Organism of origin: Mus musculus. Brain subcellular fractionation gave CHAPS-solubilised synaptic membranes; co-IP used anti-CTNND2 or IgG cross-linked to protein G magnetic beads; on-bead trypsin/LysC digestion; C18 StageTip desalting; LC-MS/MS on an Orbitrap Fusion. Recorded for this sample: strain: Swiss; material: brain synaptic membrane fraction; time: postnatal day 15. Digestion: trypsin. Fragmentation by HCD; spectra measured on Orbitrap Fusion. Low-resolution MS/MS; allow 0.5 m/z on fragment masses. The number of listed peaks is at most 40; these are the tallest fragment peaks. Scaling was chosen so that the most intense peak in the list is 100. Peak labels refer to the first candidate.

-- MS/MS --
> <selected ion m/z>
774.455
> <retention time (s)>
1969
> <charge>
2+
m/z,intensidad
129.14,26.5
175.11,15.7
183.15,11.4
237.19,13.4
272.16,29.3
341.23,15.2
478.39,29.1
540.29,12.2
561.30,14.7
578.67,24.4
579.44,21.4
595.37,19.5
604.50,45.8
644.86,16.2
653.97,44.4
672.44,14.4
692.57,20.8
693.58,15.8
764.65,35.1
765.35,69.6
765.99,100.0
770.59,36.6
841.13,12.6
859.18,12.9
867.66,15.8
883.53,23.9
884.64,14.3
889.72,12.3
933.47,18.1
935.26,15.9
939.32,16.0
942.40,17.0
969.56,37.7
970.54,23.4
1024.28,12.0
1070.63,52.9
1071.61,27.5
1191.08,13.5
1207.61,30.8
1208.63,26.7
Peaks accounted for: y(1) = 175.11 | y(2) = 272.16 | y(9) = 969.56 | y(10) = 1070.63 | y(11) = 1207.61 | y(11)++ = 604.50 | y(12)++ = 653.97 | b(3) = 341.23 | b(4) = 478.39 | y(11)-H2O++ = 595.37 | y(12)-H2O++ = 644.86 | b(5)-H2O = 561.30 | b(9)-NH3 = 933.47 | precursor-H2O++ = 765.35 | y(9) isotope = 970.54 | y(10) isotope = 1071.61 | y(11) isotope = 1208.63
First choice: KLVHTGSLNINVPR
Certainty: high, 90%
Also possible: nothing close
Modifications: none | Formula: C68H118N22O19 | Monoisotopic mass: 1546.8944 Da | Explained intensity: 51% | Bond coverage: 6 of 13 | Taxon: Mus musculus | Observed mass: 1546.895 Da | Residues whose order the peaks leave open: K1-L2, G6-V12